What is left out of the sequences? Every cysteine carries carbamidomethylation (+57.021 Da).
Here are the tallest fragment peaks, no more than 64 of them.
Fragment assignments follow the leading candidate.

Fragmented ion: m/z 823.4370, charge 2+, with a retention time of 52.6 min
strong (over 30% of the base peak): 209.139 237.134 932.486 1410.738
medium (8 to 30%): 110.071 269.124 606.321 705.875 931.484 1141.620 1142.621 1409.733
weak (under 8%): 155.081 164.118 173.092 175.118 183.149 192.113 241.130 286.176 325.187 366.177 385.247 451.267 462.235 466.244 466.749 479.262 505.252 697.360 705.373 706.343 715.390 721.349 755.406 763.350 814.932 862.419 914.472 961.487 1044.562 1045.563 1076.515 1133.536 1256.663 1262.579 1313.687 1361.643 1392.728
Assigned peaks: 175.118 is y1+, 606.321 is y6+, 721.349 is y7+, 931.484 is y9+, 466.244 is y9++, 1044.562 is y10+, 1141.620 is y11+, 1409.733 is y14+, 705.373 is y14++, 237.134 is b2+, 505.252 is b5+, 715.390 is b7+, 209.139 is a2+, 814.932 is precursor-NH3++, 155.081 is internal-PG, 269.124 is internal-PGN, 325.187 is internal-NPI, 366.177 is internal-PGNP, 479.262 is internal-PGNPI, 110.071 is imm H
Shortlist: {"HVPGNPIPLDASVSSR": "probable, 90%"}
Modified residues: none | Formula: C71H116N22O23 | Precursor mass error: +0.7 ppm | Explained intensity: 48% | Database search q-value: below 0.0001 | From protein: Protein TRIGALACTOSYLDIACYLGLYCEROL 4, chloroplastic (KIW84_046252, A0A9D5AVA2) | Position in protein: 29-44 | Taxon: Pisum sativum | Order taken from the database: H1-V2, P3-N5, P8-L9, A11-S15

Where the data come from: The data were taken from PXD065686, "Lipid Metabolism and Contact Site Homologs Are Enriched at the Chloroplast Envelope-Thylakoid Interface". Sample source (organism): Lathyrus oleraceus. The study asks how lipids move from the chloroplast envelope to the thylakoid membrane, testing for direct membrane contacts. Pea chloroplast membranes were split into inner envelope and thylakoid fractions and then separated on continuous sucrose gradients. Serial gradient fractions were profiled by proteomics to find proteins enriched in an intermediate-density membrane population. Sample details: material: chloroplast membrane fraction; extract: sucrose gradient membrane fraction, in-gel tryptic digest. Proteins were proteolysed with trypsin. Measurements were performed with Orbitrap Eclipse as the instrument.